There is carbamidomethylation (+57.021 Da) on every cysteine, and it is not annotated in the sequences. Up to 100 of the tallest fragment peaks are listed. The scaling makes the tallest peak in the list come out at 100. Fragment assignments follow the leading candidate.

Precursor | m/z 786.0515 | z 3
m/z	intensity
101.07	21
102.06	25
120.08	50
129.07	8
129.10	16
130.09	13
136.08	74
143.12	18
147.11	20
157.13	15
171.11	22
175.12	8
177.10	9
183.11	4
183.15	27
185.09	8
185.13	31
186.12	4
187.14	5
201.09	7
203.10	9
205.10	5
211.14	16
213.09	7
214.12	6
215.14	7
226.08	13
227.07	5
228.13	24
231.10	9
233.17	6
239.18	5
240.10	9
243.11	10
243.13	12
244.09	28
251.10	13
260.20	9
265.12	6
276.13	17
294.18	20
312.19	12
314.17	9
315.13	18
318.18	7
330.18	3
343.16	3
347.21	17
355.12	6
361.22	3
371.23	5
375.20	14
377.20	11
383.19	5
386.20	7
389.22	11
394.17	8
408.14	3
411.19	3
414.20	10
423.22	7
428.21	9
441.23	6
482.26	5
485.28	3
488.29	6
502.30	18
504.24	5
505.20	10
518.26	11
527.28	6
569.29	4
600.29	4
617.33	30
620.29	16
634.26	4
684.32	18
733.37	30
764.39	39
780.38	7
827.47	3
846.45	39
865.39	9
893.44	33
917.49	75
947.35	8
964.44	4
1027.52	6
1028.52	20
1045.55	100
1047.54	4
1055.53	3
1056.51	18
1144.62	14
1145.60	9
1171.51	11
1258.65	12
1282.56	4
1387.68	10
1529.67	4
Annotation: y1 147.11, y2 260.20, y4 502.30, y6 764.39, y7 893.44, y8 1056.51, y12 1529.67, b2 171.11, b3 228.13, b4 375.20, b5 488.29, b6 617.33, b8 827.47, y1-H2O 129.10, y1-NH3 130.09, y3-NH3 371.23, y4-NH3 485.28, y10-NH3 1282.56, a2 143.12, a4 347.21, precursor-NH3³⁺ 780.38, int. AGF 276.13, int. PIT-H2O 294.18, int. PIT 312.19, int. GFI 318.18, int. AGFI 389.22, int. DYE 408.14, int. EPIT 441.23, int. FDNQ 505.20, int. PITEQ 569.29, int. PITEQD 684.32, Q immonium 101.07, E immonium 102.06, F immonium 120.08, Y immonium 136.08
Interpretation: VAGFIEPITEQDYEFDNQIK [almost certain]
Mods: none | Error: +2.4 ppm | Cleavages seen: 12 of 19

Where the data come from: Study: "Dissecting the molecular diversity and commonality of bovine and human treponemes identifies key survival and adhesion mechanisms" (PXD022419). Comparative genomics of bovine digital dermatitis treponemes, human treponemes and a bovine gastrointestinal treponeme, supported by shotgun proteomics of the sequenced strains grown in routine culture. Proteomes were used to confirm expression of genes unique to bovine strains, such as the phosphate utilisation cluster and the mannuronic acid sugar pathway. Recorded for this sample: organism: Treponema pedis; material: cell pellet. For digestion, trypsin was used. Mass spectrometer: Q Exactive.